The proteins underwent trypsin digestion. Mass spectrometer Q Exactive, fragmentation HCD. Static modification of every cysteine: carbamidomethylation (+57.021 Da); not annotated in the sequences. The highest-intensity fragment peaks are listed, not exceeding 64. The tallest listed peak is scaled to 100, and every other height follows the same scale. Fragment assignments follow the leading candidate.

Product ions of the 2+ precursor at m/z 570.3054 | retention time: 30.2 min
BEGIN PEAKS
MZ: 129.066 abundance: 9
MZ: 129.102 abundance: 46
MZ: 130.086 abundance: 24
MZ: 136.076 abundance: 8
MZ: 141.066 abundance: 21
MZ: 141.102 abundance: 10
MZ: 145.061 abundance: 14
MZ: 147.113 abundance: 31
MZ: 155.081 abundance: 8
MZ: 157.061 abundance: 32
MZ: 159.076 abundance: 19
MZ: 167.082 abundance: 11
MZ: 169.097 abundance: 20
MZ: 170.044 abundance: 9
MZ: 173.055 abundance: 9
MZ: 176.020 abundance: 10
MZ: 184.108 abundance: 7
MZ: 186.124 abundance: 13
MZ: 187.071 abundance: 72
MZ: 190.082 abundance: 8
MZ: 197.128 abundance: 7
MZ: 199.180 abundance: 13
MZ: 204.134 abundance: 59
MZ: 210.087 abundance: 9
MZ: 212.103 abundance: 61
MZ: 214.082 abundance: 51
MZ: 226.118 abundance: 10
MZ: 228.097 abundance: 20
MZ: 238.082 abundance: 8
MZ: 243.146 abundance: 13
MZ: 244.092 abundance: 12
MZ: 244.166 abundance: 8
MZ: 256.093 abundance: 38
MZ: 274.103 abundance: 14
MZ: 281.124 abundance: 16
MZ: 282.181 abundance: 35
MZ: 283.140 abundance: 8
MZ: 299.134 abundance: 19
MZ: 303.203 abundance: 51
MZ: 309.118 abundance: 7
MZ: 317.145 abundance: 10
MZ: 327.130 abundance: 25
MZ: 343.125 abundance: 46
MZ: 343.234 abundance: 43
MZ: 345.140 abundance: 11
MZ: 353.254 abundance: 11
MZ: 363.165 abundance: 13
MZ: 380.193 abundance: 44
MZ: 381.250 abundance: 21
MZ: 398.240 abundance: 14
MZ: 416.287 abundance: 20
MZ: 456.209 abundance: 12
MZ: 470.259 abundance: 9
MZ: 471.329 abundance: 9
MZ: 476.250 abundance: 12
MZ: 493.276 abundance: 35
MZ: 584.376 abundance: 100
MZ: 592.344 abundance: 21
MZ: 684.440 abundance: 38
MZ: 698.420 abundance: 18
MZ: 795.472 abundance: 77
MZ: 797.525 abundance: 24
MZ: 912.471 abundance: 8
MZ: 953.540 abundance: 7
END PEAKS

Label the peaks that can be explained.
mz,ion
147.11,y1 +K
204.13,y2 +G
303.20,y3 +V
416.29,y4 +I
584.38,y6 +PA
698.42,y7 +N
795.47,y8 +P
398.24,y8++
953.54,y10 +GT
187.07,b2 +AN[Deamidated]
244.09,b3 +G
345.14,b4 +T
129.10,y1-H2O
130.09,y1-NH3
186.12,y2-H2O
170.04,b2-NH3
327.13,b4-H2O
159.08,a2
317.15,a4
256.09,int. N[Deamidated]GT-H2O
274.10,int. N[Deamidated]GT
282.18,int. PAI
283.14,int. NPA
380.19,int. PNPA
381.25,int. PAIV
493.28,int. PNPAI
592.34,int. PNPAIV

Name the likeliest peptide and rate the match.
{"AN[Deamidated]GTPNPAIVGK": "fairly high, 95%"}

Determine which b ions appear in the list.
b2, b3 and b4.